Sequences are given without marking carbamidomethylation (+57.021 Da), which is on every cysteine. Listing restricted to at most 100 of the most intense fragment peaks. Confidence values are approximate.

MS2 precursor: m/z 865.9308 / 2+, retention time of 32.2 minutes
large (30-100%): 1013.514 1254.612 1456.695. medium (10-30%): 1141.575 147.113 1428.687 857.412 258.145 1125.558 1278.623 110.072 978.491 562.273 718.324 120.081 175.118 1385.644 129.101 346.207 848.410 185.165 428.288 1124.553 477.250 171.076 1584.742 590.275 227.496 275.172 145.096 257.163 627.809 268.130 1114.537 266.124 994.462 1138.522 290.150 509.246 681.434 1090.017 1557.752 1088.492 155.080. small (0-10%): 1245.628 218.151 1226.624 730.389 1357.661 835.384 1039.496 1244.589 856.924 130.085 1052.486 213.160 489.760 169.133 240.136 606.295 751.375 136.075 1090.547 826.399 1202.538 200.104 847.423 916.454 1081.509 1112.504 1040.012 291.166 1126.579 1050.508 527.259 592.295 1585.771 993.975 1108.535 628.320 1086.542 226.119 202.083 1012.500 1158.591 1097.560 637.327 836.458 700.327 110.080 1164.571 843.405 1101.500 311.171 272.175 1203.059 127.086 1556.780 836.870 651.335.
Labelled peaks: {"imm. F": 120.08, "y1-H2O": 129.10, "y1-NH3": 130.09, "imm. Y": 136.08, "y1": 147.11, "b3-H2O": 226.12, "y2-H2O": 257.16, "y2-NH3": 258.15, "y2": 275.17, "y3": 346.21, "y4": 477.25, "b9^2": 489.76, "y5": 606.30, "b11^2": 627.81, "b7": 751.38, "b8-NH3": 847.42, "precursor-H2O^2": 856.92, "precursor-NH3^2": 857.41, "b9": 978.49, "b10-NH3": 1108.54, "b10": 1125.56, "a11": 1226.62, "y10": 1244.59, "b11": 1254.61, "a12": 1357.66, "b12": 1385.64, "a13": 1428.69, "b13": 1456.70, "b14": 1584.74}
Ranked matches: {"AATSRYTLNFEMAQK": 0.99}
Monoisotopic mass: 1729.8458 Da; Precursor error: +0.7 ppm; Backbone bonds with an ion: 8 of 14; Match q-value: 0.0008; Measured neutral mass: 1729.847 Da

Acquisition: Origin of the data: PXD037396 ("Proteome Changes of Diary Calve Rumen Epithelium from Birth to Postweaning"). organism=Bos taurus. Peptides were generated by digestion with trypsin. For these measurements the instrument was Q Exactive HF and fragmentation was done by HCD.